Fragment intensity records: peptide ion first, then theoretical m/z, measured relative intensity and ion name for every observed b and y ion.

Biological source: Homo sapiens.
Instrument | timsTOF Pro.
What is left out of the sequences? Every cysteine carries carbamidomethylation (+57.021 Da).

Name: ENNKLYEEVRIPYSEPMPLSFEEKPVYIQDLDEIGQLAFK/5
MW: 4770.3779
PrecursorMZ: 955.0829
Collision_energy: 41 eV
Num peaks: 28
294.181 48 y2
365.218 32 y3
478.302 29 y4
560.269 7 b9++
599.315 54 b5
606.361 49 y5
663.382 100 y6
688.856 61 y12++
694.862 54 b11++
745.398 55 y13++
762.378 47 b6
776.466 41 y7
824.920 84 b13++
868.436 76 b14++
905.509 35 y8
932.957 97 b15++
1020.463 42 b8
1020.536 42 y9
1047.004 59 b17++
1095.530 48 b18++
1118.081 35 y19++
1133.620 31 y10
1152.073 61 b19++
1195.589 6 b20++
1248.647 37 y11
1340.199 30 y23++
1376.706 36 y12
1398.165 34 b23++

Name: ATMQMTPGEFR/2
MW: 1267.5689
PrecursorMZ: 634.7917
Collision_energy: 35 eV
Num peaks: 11
322.187 64 y2
432.191 51 b4
508.251 77 y4
563.232 38 b5
605.304 66 y5
664.279 40 b6
706.352 100 y6
837.392 48 y7
965.451 76 y8
1096.491 58 y9
1197.539 34 y10

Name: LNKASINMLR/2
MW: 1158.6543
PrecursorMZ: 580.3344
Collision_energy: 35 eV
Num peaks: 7
514.298 36 b5
533.286 45 y4
646.370 30 y5
733.403 74 y6
804.440 89 y7
932.535 100 y8
1046.578 44 y9

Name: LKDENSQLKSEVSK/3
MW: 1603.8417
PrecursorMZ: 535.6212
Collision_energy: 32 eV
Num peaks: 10
242.186 32 b2
503.282 72 y9++
572.304 100 b10++
624.825 71 y11++
677.383 35 y6
682.339 57 y12++
790.467 47 y7
918.525 49 y8
1005.557 51 y9
1119.600 44 y10

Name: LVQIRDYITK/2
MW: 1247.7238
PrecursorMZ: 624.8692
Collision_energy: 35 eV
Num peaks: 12
248.160 80 y2
454.302 70 b4
524.308 69 y4
610.404 94 b5
725.430 67 b6
795.436 62 y6
888.494 75 b7
908.520 77 y7
1001.578 100 b8
1036.579 46 y8
1102.625 47 b9
1135.647 78 y9

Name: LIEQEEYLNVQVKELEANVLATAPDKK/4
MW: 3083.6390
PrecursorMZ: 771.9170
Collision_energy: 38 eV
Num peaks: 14
484.277 19 b4
528.806 79 y10++
558.325 36 y5
659.372 31 y6
730.409 100 y7
813.957 36 y15++
843.493 6 y8
858.446 58 b14++
905.425 29 b7
927.520 58 y17++
1015.028 39 b17++
1018.509 15 b8
1090.618 63 y20++
1256.684 29 y12

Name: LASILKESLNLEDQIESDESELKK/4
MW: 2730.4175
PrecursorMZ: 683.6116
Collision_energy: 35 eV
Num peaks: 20
468.238 58 y8++
517.334 44 y4
532.759 76 y9++
535.316 100 b10++
589.301 72 y10++
604.366 69 y5
653.330 25 y11++
733.409 32 y6
755.466 45 b7
775.365 32 y13++
831.907 57 y14++
842.498 38 b8
848.436 49 y7
935.468 30 y8
945.471 71 y16++
1064.511 21 y9
1172.574 6 b21++
1177.595 33 y10
1420.680 32 y12
1549.723 52 y13

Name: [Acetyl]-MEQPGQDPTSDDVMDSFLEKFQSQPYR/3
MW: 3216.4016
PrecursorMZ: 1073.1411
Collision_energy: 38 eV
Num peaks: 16
303.101 53 b2
431.159 65 b3
435.235 67 y3
528.212 66 b4
563.294 71 y4
585.234 50 b5
713.292 51 b6
721.875 79 y11++
778.384 84 y6
828.319 40 b7
925.453 37 y7
995.472 65 y16++
1195.552 60 y20++
1253.066 56 y21++
1345.606 46 y23++
1394.132 100 y24++

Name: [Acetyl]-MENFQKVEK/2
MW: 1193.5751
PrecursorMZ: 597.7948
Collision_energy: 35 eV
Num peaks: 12
303.101 61 b2
375.224 53 y3
417.144 85 b3
503.319 62 y4
564.212 67 b4
631.377 100 y5
692.271 90 b5
778.446 99 y6
892.489 70 y7
919.434 87 b7
1021.531 53 y8
1048.477 53 b8

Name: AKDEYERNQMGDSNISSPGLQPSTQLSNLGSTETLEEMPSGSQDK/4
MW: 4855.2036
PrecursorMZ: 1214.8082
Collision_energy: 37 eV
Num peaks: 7
621.284 56 y6
661.793 100 b11++
718.337 86 y7
849.377 45 y8
1096.997 75 b20++
1107.462 47 y10
1553.230 52 y30++

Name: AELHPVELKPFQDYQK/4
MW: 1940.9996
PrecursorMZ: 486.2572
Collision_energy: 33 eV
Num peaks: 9
277.134 100 y4++
438.235 48 y3
451.230 44 b4
463.224 66 y7++
553.262 39 y4
776.394 80 b7
828.389 64 y6
925.441 67 y7
1053.536 56 y8